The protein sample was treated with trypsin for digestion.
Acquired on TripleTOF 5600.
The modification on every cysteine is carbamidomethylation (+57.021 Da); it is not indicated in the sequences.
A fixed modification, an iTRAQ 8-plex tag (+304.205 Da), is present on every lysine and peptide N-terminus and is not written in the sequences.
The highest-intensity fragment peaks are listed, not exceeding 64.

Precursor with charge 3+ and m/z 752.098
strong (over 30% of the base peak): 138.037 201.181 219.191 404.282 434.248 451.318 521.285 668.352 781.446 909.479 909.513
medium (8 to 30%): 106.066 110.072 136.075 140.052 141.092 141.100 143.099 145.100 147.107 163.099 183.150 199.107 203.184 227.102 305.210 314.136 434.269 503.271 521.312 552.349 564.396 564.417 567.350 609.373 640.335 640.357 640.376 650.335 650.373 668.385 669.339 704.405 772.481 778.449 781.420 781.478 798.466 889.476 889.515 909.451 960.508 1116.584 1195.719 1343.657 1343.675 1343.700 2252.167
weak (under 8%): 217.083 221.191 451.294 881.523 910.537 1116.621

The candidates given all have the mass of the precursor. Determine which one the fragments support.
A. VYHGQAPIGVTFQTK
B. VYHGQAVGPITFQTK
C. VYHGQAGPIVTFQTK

VYHGQAVGPITFQTK, option B.

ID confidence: very high
Interpreted peaks: 110.072 [immonium H]; 136.075 [immonium Y]; 404.282 [b1]; 451.318 [y1]; 521.285 [b7-H2O^2]; 521.312 [y6^2]; 567.350 [b2]; 704.405 [b3]; 889.476 [b5]; 910.537 [y5-H2O]; 960.508 [b6]; 1116.621 [b8]; 1195.719 [y8]